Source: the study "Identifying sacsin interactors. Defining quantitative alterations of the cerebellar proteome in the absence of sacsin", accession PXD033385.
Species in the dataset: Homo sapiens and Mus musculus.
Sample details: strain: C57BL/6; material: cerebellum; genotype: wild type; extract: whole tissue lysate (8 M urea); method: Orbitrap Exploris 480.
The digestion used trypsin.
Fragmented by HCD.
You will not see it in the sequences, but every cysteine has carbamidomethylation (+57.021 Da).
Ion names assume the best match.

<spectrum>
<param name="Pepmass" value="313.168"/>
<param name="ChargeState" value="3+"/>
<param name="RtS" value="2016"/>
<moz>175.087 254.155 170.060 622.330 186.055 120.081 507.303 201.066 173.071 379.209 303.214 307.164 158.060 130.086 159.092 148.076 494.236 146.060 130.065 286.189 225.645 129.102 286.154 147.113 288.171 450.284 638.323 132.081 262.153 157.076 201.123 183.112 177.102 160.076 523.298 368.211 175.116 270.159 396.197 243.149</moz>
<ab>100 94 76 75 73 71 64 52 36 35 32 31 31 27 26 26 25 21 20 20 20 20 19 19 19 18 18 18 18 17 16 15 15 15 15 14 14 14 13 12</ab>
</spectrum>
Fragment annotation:
147.113 y1
303.214 y2
450.284 y3
225.645 y3²⁺
507.303 y4
254.155 y4²⁺
622.330 y5
368.211 y6²⁺
396.197 b6²⁺
129.102 y1-H2O
130.086 y1-NH3
286.189 y2-NH3
175.087 a1
288.171 a2
307.164 p-H2O³⁺
120.081 imm F
159.092 imm W
Leading candidate: W(ox)LDGFRK 90%
Mods: oxidation on W1; Calculated monoisotopic mass: 936.4818 Da; Explained intensity: 52%; Bond coverage: 6 of 6; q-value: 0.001; Protein: Cytochrome b-c1 complex subunit 7 (Uqcrb, Q9D855); Residues: 13-19; Protein's organism: Mus musculus; Measured neutral mass: 936.482 Da